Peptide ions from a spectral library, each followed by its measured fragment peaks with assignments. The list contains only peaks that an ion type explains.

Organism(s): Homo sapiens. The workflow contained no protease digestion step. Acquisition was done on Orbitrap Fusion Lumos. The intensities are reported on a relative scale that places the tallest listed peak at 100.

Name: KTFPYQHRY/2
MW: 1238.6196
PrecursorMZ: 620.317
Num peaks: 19
110.072 1 imm H
120.081 3 imm F
212.140 2 b2-H2O
213.124 2 b2-NH3
338.184 1 y2
359.209 2 b3-H2O
377.220 4 b3
475.243 3 y3
603.303 3 y4
611.811 2 p-NH3²⁺
766.366 6 y5
846.393 2 y6-NH3
863.419 84 y6
993.462 1 y7-NH3
1010.488 50 y7
1058.557 3 b8
1093.524 6 y8-H2O
1111.536 35 y8
1239.631 100 p
Reliability: 99%